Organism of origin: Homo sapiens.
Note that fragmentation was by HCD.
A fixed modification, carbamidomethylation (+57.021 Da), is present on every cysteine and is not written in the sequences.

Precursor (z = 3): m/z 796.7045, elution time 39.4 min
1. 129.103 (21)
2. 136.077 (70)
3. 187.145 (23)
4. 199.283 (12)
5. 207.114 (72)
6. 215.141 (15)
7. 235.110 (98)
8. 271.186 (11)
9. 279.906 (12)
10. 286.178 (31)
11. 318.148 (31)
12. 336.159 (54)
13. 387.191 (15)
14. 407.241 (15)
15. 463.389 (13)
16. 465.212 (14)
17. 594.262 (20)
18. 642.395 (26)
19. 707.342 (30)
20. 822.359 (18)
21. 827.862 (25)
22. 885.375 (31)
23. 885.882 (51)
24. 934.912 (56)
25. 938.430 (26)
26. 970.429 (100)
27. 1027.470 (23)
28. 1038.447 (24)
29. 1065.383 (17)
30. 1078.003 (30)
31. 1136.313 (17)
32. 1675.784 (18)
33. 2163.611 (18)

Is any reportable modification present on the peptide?
Yes. Modification list: oxidation on M19.

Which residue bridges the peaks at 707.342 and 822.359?
The spacing comes out at 115.017. That corresponds to aspartate (D), residue mass 115.027.

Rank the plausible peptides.
1. YATLAVDTKEEESEDIENM(+15.99)GK 99%

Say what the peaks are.
mz,ion
129.103,y1-H2O
136.077,imm Y
187.145,int(TL-CO)
207.114,a2
215.141,int(TL)
235.110,b2
286.178,int(ATL)
318.148,b3-H2O
336.159,b3
387.191,int(KEE)
465.212,y4
594.262,y5
707.342,y6
822.359,y7
827.862,y14++
885.375,y15++
885.882,y15++ isotope
934.912,y16++
938.430,y17-CH4SO++
970.429,y17++
1038.447,y9

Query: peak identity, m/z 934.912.
The ion y16++ accounts for m/z 934.912: the last 16 residues (VDTKEEESEDIENMGK), charge 2+.